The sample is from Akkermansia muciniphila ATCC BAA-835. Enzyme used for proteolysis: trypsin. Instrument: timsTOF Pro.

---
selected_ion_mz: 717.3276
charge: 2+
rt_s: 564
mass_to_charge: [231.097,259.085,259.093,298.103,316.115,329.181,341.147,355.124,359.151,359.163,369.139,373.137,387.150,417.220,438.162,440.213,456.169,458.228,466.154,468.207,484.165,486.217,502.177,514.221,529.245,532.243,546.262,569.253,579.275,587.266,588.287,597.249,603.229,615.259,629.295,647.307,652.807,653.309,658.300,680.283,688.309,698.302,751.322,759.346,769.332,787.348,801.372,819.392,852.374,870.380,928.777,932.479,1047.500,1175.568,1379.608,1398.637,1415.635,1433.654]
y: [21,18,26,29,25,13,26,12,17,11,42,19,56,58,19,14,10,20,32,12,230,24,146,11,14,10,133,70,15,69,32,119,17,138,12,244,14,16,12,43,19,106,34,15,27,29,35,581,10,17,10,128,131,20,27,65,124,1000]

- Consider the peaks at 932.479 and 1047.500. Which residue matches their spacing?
  The residue matching the gap of 115.021 is aspartate (D), residue mass 115.027.

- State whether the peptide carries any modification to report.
  No, none to report.

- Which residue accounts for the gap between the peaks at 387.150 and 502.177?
  The spacing comes out at 115.027. That corresponds to aspartate (D), residue mass 115.027.

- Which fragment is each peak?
  417.220 [y4]; 546.262 [y5 +E]; 647.307 [y6 +T]; 819.392 [y8 +TA]; 932.479 [y9 +I]; 1047.500 [y10 +D]; 1175.568 [y12 +GA]; 588.287 [y12++]; 652.807 [y13++ +E]; 259.093 [b2 +EE]; 316.115 [b3 +G]; 387.150 [b4 +A]; 502.177 [b5 +D]; 615.259 [b6 +I]; 787.348 [b8 +TA]; 529.245 [y5-NH3]; 629.295 [y6-H2O]; 801.372 [y8-H2O]; 458.228 [y9-NH3++]; 579.275 [y12-H2O++]; 298.103 [b3-H2O]; 369.139 [b4-H2O]; 484.165 [b5-H2O]; 597.249 [b6-H2O]; 698.302 [b7-H2O]; 769.332 [b8-H2O]; 870.380 [b9-H2O]; 231.097 [a2]; 587.266 [a6]; 759.346 [a8]; 1433.654 [prec]; 373.137 [int EGAD]; 653.309 [y13++ isotope]

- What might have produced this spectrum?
  #1 EEGADITATENAGR 0.99

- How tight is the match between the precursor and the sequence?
  theoretical_mz=717.3288; error=-1.7 ppm.

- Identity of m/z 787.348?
  m/z 787.348 is labelled b8, which refers to the first 8 residues (EEGADITA), charge 1+.

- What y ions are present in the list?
  y4, y5, y6, y8, y9, y10, y12 and y13.

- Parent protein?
  Small ribosomal subunit protein bS6 (rpsF, B2UL25), residues 32 to 45.